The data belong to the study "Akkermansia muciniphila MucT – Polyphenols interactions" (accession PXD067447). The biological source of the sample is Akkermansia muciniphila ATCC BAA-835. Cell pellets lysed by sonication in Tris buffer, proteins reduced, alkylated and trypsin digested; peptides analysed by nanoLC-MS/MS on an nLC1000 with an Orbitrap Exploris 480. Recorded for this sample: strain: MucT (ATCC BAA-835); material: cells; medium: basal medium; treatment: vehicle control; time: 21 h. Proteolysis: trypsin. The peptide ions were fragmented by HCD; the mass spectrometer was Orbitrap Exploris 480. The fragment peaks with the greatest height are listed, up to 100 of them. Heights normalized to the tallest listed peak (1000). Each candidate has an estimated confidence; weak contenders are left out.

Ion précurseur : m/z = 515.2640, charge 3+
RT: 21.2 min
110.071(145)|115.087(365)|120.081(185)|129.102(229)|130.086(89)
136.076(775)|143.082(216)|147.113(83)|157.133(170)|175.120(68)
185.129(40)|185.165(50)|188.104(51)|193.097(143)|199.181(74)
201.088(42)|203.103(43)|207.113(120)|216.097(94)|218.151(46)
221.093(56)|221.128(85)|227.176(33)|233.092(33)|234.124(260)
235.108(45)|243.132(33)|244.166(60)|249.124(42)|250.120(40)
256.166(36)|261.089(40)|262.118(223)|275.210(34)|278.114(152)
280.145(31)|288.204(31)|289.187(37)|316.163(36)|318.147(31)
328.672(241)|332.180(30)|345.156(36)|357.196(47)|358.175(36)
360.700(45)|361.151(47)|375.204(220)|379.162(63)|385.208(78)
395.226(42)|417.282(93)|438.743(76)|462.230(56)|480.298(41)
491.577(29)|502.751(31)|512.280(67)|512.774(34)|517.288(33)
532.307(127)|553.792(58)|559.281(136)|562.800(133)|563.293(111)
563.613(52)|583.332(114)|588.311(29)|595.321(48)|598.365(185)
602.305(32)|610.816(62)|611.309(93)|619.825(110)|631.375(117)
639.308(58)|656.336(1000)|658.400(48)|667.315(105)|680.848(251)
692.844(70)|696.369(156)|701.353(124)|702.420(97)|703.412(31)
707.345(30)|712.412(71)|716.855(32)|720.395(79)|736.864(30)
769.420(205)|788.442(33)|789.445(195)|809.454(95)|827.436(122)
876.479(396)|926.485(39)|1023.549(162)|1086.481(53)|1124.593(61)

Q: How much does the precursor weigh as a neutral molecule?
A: The value is 1542.770 Da, the product of (m/z − 1.00728) and 3.

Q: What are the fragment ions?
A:
a2	115.087
imm F	120.081
y1-H2O	129.102
y1-NH3	130.086
imm Y	136.076
b2	143.082
y1	147.113
y2	218.151
y3	289.187
internal-YNT-H2O	361.151
internal-YNT	379.162
y8^2+	395.226
y4	417.282
y9^2+	438.743
y10^2+	512.280
y5	532.307
y11-H2O^2+	553.792
y11^2+	562.800
y12-H2O^2+	610.816
y12-NH3^2+	611.309
y12^2+	619.825
y6	631.375
y13-NH3^2+	692.844
y13^2+	701.353
y7	702.420
y8	789.445
y9	876.479
y10	1023.549
y11	1124.593

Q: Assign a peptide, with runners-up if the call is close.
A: AAYNTFSSAVDKAAK (very strong, 99%)